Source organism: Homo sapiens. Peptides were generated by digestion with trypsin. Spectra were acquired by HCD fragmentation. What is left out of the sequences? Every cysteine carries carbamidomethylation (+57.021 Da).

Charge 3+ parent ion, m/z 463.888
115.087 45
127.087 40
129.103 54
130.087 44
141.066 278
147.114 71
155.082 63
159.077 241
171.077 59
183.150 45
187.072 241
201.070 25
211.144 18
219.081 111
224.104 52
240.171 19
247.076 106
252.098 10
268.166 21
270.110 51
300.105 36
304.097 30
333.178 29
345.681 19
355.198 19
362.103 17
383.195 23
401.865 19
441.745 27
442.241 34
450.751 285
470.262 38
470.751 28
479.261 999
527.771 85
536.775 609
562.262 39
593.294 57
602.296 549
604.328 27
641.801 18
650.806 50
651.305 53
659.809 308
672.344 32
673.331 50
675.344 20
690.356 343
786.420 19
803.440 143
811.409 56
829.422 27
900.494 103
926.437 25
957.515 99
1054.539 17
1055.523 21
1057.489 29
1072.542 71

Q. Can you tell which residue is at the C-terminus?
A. Lysine, i.e. K.

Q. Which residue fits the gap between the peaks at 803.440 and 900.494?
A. Gap: 97.054 | Match: proline (P) | Residue mass: 97.053

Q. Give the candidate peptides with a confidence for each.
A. {"ADMDGPLSNRGEK": 0.99}

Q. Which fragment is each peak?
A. 127.087 GP-CO internal, 129.103 y(1)-H2O, 130.087 y(1)-NH3, 147.114 y(1), 155.082 GP internal, 159.077 a(2), 183.150 PL-CO internal, 187.072 b(2), 211.144 PL internal, 219.081 DM-CO internal, 247.076 DM internal, 268.166 GPL internal, 270.110 DGP internal, 300.105 b(3)-H2O, 304.097 MDG internal, 333.178 y(3), 345.681 y(6)++, 355.198 GPLS internal, 362.103 DMD internal, 383.195 DGPL internal, 401.865 y(11)+++, 441.745 y(8)-H2O++, 442.241 y(8)-NH3++, 450.751 y(8)++, 470.751 y(9)-NH3++, 479.261 y(9)++, 527.771 y(10)-H2O++, 536.775 y(10)++, 593.294 y(11)-H2O++, 602.296 y(11)++, 650.806 y(12)-H2O++, 651.305 y(12)-H2O++ iso1, 659.809 y(12)++, 672.344 y(6)-H2O, 673.331 y(6)-NH3, 690.356 y(6), 786.420 y(7)-NH3, 803.440 y(7), 900.494 y(8), 957.515 y(9), 1054.539 y(10)-H2O, 1055.523 y(10)-NH3, 1072.542 y(10)